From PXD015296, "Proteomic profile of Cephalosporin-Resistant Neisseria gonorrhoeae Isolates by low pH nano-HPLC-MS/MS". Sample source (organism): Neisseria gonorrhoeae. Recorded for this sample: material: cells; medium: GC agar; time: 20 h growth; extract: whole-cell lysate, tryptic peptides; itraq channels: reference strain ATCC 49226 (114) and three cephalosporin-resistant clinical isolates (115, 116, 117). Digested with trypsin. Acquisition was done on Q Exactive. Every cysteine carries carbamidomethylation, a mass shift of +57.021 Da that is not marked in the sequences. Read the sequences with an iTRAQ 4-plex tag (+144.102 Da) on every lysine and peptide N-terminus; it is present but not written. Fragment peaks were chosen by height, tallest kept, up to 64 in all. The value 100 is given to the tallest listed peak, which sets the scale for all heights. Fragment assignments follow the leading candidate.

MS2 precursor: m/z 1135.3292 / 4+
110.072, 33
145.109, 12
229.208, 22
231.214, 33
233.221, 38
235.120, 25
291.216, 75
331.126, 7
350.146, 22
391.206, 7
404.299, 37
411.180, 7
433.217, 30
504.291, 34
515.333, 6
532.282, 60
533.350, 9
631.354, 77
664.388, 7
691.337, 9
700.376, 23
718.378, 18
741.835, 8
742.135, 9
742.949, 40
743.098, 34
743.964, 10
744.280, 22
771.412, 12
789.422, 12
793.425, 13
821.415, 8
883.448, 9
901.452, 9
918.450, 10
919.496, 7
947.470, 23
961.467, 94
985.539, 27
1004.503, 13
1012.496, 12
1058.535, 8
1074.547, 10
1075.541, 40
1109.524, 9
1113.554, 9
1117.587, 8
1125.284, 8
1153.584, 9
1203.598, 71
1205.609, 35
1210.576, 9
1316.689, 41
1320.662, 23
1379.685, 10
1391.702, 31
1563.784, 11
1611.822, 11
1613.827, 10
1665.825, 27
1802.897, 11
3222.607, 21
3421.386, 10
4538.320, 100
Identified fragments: 110.072 imm. H | 145.109 intact tag | 235.120 int(PH) | 291.216 y1 | 331.126 int(SAGD) | 350.146 int(PHD) | 404.299 y2 | 411.180 int(ICH) | 433.217 b4 | 504.291 a5 | 515.333 y3-H2O | 532.282 b5 | 533.350 y3 | 631.354 b6 | 664.388 y4 | 691.337 int(PHDVEI) | 700.376 b7-H2O | 718.378 b7 | 771.412 b8-H2O | 789.422 b8 | 793.425 y5 | 821.415 y13++ | 901.452 y14++ | 947.470 b18++ | 961.467 b10 | 1074.547 b11 | 1117.587 b21++ | 1203.598 b12 | 1205.609 y9 | 1316.689 b13 | 1320.662 y10 | 1391.702 y11 | 1611.822 y27++ | 1665.825 b16 | 3222.607 y27 | 4538.320 parent
What it could be: {"SGSGVVSAGDIELPHDVEILNPGHVICHLADNGQIEMEIK": "99%"}
PTMs: only the fixed ones | Formula: C190[13C]6H317N53[15N]2O64S2 | Calculated mass: 4537.2825 Da | Precursor mass error: +1.1 ppm | Protein match: DNA-directed RNA polymerase subunit alpha (rpoA, Q5F5V2) | Position in protein: 105-144 | Protein's organism: Neisseria gonorrhoeae | Observed mass: 4537.288 Da | Stretches of unproven order: S1-G4, G9-D10, P14-D16, V17-E18, I19-N21, P22-I26, H28-L29, N32-I35